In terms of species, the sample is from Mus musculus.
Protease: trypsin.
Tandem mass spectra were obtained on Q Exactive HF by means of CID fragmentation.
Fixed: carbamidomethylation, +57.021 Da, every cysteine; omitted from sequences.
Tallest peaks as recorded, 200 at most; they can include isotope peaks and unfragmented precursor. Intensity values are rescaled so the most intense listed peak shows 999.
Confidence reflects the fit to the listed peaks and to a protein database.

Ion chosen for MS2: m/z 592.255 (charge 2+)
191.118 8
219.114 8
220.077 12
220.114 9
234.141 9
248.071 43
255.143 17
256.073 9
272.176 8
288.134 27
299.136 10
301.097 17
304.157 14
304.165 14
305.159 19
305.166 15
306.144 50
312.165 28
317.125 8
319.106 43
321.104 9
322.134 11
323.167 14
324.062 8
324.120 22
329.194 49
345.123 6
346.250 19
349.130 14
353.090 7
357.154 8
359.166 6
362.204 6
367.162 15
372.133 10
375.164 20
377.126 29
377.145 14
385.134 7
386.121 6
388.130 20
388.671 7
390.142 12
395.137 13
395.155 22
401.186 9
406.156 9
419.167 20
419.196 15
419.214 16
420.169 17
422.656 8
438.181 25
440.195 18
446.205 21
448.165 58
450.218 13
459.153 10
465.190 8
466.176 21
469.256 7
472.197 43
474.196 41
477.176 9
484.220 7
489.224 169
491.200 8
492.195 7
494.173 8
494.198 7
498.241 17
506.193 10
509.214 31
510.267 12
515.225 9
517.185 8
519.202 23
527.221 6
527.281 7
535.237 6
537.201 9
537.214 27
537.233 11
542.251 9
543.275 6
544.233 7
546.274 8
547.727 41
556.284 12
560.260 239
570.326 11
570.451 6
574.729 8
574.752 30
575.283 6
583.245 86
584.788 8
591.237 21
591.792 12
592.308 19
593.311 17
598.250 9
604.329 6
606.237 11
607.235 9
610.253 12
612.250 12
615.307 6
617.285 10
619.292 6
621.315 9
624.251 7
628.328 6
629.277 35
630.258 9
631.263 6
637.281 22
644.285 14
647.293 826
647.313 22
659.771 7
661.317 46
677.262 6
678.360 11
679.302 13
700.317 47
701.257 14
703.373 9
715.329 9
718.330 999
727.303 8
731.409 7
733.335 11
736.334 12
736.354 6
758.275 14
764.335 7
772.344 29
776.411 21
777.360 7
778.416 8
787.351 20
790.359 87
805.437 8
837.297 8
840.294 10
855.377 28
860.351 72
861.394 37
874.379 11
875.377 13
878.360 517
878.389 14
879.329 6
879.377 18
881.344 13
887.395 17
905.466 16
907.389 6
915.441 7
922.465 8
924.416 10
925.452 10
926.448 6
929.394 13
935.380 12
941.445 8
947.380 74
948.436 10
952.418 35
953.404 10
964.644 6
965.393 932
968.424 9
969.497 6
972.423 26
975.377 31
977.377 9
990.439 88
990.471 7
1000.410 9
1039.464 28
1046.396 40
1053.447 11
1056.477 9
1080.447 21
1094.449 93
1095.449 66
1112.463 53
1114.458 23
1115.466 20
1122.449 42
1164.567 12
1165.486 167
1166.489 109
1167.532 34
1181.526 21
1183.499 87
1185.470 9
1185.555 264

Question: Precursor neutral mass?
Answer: First m/z − 1.00728, then × 2: 1182.495 Da.

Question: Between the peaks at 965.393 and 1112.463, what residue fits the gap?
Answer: That is a gap of 147.070, so it matches phenylalanine (F) (residue mass 147.068).

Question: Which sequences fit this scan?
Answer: {"AFSCASACGPR": "99%"}

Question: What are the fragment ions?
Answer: 191.118 [a2], 219.114 [b2], 220.077 [internal SC-CO], 248.071 [internal SC], 255.143 [y2-NH3], 288.134 [b3-H2O], 301.097 [internal SCA-H2O], 306.144 [b3], 312.165 [y3-NH3], 319.106 [internal SCA], 329.194 [y3], 377.126 [internal FSC-H2O], 390.142 [internal CASA], 395.137 [internal FSC], 438.181 [a4], 448.165 [b4-H2O], 466.176 [b4], 472.197 [y4-NH3], 474.196 [y9-H2O^2+], 489.224 [y4], 509.214 [a5], 519.202 [b5-H2O], 537.214 [b5], 547.727 [y10-H2O^2+], 560.260 [y5], 583.245 [p-H2O^2+], 606.237 [b6-H2O], 629.277 [y6-H2O], 647.293 [y6], 700.317 [y7-H2O], 718.330 [y7], 837.297 [b8-H2O], 860.351 [y8-H2O], 878.360 [y8], 947.380 [y9-H2O], 965.393 [y9], 1094.449 [y10-H2O], 1095.449 [y10-H2O isotope], 1112.463 [y10], 1183.499 [p]

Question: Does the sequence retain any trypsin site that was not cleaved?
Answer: Missed sites: 0.

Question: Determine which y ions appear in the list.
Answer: y3, y4, y5, y6, y7, y8, y9 and y10.

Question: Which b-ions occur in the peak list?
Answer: b2, b3, b4 and b5.

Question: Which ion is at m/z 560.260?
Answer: The peak at m/z 560.260 belongs to y5, i.e. the last 5 residues (ACGPR), charge 1+.